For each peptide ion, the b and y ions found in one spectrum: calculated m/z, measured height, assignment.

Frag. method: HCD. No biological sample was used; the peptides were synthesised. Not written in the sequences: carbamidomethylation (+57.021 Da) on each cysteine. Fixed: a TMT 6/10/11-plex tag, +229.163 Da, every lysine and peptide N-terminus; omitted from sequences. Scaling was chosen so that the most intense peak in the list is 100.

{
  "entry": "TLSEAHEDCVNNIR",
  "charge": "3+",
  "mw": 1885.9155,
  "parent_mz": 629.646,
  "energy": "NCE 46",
  "productMz": [175.12,288.20,331.22,402.25,434.74,444.30,499.26,516.29,531.33,556.77,578.76,615.36,636.79,660.38,731.41,775.39,868.47,890.41,1019.46,1156.52],
  "y": [55,9,33,6,8,31,12,12,48,12,1,8,2,100,49,27,3,17,19,2],
  "assignment": ["y1","y2","b1","y3","b6^2","b2","b7^2","y4","b3","b8^2","y9^2","y5","b9^2","b4","b5","y6","b6","y7","y8","y9"]
}

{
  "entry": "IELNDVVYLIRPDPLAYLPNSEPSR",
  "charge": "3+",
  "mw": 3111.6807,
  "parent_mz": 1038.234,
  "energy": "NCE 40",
  "productMz": [175.12,343.25,359.20,472.30,488.25,575.28,585.38,699.42,779.46,786.37,814.45,827.99,885.50,899.46,913.52,990.57,1012.59,1026.09,1062.52,1100.59,1107.62,1133.56,1150.13,1164.16,1175.65,1207.64,1246.64,1264.66,1288.73,1321.20,1343.70,1385.72,1401.82,1458.72,1469.79,1555.78],
  "y": [11,16,28,24,2,3,6,4,5,15,41,1,61,4,22,1,24,7,6,1,7,6,12,2,11,2,2,3,6,3,100,3,3,1,2,7],
  "assignment": ["y1","b1","y3","b2","y4","y5","b3","b4","b11^2","y7","b5","b12^2","b13^2","y8","b6","b15^2","b7","b16^2","y9","y19^2","b17^2","y10","y20^2","b18^2","b8","y21^2","y11","y22^2","b9","y23^2","y12","y24^2","b10","y13","b24^2","y14"]
}

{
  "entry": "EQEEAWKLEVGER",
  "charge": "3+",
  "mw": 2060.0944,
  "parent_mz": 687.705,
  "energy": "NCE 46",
  "productMz": [175.12,304.16,359.21,361.18,460.25,487.27,530.32,589.29,616.31,623.36,658.88,680.37,702.38,723.40,736.91,745.36,787.92,801.43,816.39,1002.47,1059.64],
  "y": [100,6,60,18,48,39,2,16,49,3,3,16,20,6,4,62,4,2,53,18,3],
  "assignment": ["y1","y2","b1","y3","y4","b2","y7^2","y5","b3","y8^2","y9^2","b7^2","y6","y10^2","b8^2","b4","y11^2","b9^2","b5","b6","y7"]
}

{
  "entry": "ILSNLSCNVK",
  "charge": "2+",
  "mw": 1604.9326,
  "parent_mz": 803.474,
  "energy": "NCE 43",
  "productMz": [343.25,376.28,456.34,475.34,543.37,589.39,657.41,749.42,770.50,836.45,857.53,949.53,1017.56,1063.58,1131.60,1150.61,1230.67,1263.69],
  "y": [100,59,44,20,25,15,40,12,14,17,8,6,3,3,8,7,2,7],
  "assignment": ["b1","y1","b2","y2","b3","y3","b4","y4","b5","y5","b6","y6","b7","y7","b8","y8","b9","y9"]
}

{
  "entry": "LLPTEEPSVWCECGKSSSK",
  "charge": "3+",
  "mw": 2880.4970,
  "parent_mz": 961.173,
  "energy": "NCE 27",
  "productMz": [343.25,376.28,456.34,463.31,497.82,526.33,550.34,606.34,637.37,654.44,670.87,750.88,783.48,843.92,893.46,912.52,985.50,1050.02,1051.65,1096.61,1114.54,1123.07,1165.06,1166.59,1195.68,1211.68,1213.59,1253.62,1270.13,1381.76,1686.83],
  "y": [49,7,100,5,1,4,4,12,9,2,5,9,9,14,4,21,47,9,3,1,3,4,3,2,4,3,60,2,15,1,1],
  "assignment": ["b1","y1","b2","y2","y5^2","y6^2","y3","y7^2","y4","b4","y8^2","y9^2","b5","y10^2","y11^2","b6","y13^2","y14^2","y6","b8","y15^2","b15^2","y16^2","b16^2","b9","y7","y17^2","b18^2","y18^2","b10","y10"]
}

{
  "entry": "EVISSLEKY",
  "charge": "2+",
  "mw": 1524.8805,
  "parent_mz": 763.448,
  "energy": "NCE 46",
  "productMz": [182.08,359.21,458.28,539.34,571.37,658.40,668.38,745.43,781.47,858.51,868.50,955.53,987.56,1068.61,1167.68],
  "y": [1,100,61,17,25,21,7,15,4,4,4,7,4,3,1],
  "assignment": ["y1","b1","b2","y2","b3","b4","y3","b5","y4","b6","y5","y6","b7","y7","y8"]
}

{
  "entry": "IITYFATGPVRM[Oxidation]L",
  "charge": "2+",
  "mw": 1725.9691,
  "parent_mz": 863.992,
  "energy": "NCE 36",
  "productMz": [279.14,343.25,435.24,456.34,557.39,631.36,688.38,720.45,724.93,789.43,798.44,860.47,867.52,938.55,1007.53,1039.60,1096.62,1170.60,1271.65,1292.75,1384.73],
  "y": [3,100,1,48,30,1,3,20,22,3,2,2,20,16,2,11,11,2,3,5,3],
  "assignment": ["y2","b1","y3","b2","b3","y5","y6","b4","b11^2","y7","b12^2","y8","b5","b6","y9","b7","b8","y10","y11","b10","y12"]
}

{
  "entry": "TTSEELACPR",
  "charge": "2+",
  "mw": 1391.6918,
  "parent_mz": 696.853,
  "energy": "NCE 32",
  "productMz": [175.12,272.17,331.22,432.20,432.27,503.24,519.30,616.32,648.34,745.37,777.38,874.41,890.47,961.50,1062.49,1121.53],
  "y": [17,40,51,15,21,16,13,60,41,41,100,14,52,93,67,57],
  "assignment": ["y1","y2","b1","y3","b2","y4","b3","y5","b4","y6","b5","y7","b6","b7","y9","b8"]
}

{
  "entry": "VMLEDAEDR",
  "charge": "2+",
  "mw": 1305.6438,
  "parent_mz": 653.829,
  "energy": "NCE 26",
  "productMz": [175.12,290.15,329.24,419.19,460.28,490.23,573.36,605.25,702.41,734.30,817.43,847.38,888.47,978.42,1017.51,1132.54],
  "y": [76,69,33,1,17,97,15,14,21,6,100,12,15,34,48,53],
  "assignment": ["y1","y2","b1","y3","b2","y4","b3","y5","b4","y6","b5","y7","b6","y8","b7","b8"]
}

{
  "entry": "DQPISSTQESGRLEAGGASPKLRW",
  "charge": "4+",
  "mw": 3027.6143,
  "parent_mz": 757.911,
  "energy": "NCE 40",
  "productMz": [205.10,345.20,361.20,464.80,473.26,508.32,543.83,570.31,572.35,600.86,605.35,636.37,683.39,700.90,757.44,770.42,782.75,820.45,852.45,852.80,857.46,879.45,890.15,895.48,907.52,928.59,958.50,971.99,1007.51,1015.62,1051.02,1086.56,1130.11,1173.62,1215.61,1230.16,1271.74,1278.69],
  "y": [3,63,3,4,100,4,3,10,2,6,10,17,20,13,10,13,6,3,8,14,9,8,15,7,5,5,33,9,6,3,4,8,6,18,5,6,5,11],
  "assignment": ["y1","b1","y2","y5^2","b2","y6^2","y7^2","b3","y8^2","y9^2","y15^3","y10^2","b4","y11^2","y12^2","b5","y20^3","y21^3","b21^3","y22^3","b6","b14^2","b22^3","y23^3","y15^2","y5","b7","b17^2","b18^2","y6","b19^2","b8","y19^2","y20^2","b9","y21^2","y10","y22^2"]
}

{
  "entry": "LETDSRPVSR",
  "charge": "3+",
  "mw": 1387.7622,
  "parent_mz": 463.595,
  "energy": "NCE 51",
  "productMz": [175.12,229.64,262.15,307.69,343.25,351.21,361.22,458.27,472.30,573.34,688.37],
  "y": [84,13,32,2,47,21,29,100,39,9,22],
  "assignment": ["y1","y4^2","y2","y5^2","b1","y6^2","y3","y4","b2","b3","b4"]
}

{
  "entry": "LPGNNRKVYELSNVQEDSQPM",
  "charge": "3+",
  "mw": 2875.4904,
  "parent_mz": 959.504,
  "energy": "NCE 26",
  "productMz": [150.06,247.11,343.25,375.17,750.96,815.48,915.54,972.56,1022.09,1086.12,1150.64,1208.16,1251.67,1267.63,1315.70],
  "y": [2,100,12,2,1,7,2,3,8,5,5,6,6,3,27],
  "assignment": ["y1","y2","b1","y3","b9^2","b10^2","b12^2","b13^2","b14^2","b15^2","b16^2","b17^2","b18^2","y20^2","b19^2"]
}

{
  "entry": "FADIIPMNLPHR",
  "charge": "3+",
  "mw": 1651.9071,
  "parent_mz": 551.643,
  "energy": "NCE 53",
  "productMz": [175.12,312.18,377.24,409.23,448.28,522.31,563.30,636.36,676.39,767.40,864.45],
  "y": [17,2,13,10,12,2,100,4,6,2,4],
  "assignment": ["y1","y2","b1","y3","b2","y4","b3","y5","b4","y6","y7"]
}